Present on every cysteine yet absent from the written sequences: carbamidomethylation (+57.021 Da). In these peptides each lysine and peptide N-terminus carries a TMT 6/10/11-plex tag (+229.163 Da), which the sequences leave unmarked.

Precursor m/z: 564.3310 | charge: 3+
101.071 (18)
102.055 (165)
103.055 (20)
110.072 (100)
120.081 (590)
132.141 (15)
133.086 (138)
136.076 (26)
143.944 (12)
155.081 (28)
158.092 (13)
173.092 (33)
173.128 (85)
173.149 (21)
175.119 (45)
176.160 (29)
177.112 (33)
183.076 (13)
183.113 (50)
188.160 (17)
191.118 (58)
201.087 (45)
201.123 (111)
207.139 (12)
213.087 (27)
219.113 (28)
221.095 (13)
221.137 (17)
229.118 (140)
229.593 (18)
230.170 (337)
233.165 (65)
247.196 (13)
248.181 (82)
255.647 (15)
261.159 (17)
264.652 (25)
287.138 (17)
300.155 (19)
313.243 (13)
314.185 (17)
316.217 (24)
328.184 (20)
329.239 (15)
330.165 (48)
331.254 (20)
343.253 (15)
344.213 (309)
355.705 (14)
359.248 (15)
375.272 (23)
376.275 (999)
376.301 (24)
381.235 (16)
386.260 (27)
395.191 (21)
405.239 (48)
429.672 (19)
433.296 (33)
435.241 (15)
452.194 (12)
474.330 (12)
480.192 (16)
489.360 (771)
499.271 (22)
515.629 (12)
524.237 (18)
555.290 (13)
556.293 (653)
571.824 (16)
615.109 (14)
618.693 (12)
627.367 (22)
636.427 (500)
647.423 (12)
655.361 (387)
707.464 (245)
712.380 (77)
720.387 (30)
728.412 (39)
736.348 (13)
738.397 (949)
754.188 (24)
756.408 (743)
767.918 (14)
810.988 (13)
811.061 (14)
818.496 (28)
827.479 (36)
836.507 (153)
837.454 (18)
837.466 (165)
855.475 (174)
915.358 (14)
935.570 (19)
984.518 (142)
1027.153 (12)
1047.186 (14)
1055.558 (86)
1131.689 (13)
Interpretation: NPDVTVEAFLK - high
Calculated mass: 1689.9707 Da
Intensity explained: 85%
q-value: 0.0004
Order not shown by the fragments: P2-D3
What each peak is:
376.28: y1
738.40: b5-H2O
489.36: y2
756.41: b5
556.29: b3
120.08: imm(F)
636.43: y3
655.36: b4
230.17: cleaved tag
344.21: b1
707.46: y4
855.48: b6
102.06: imm(E)
837.47: b6-H2O
836.51: y5
984.52: b7
229.12: VE internal
201.12: VT internal
1055.56: b8
173.13: VT-CO internal
233.17: FL-CO internal
191.12: AF-CO internal
183.11: VT-H2O internal
330.17: TVE internal
201.09: EA internal
728.41: a5
827.48: a6
173.09: EA-CO internal
818.50: y5-H2O
219.11: AF internal
213.09: PD internal
316.22: a1
627.37: a4
300.16: VEA internal
935.57: y6
261.16: FL internal
359.25: y1-NH3
183.08: EA-H2O internal

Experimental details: Sampled organism(s): Staphylococcus aureus. The peptides result from digestion with trypsin. The instrument in this experiment was Q Exactive.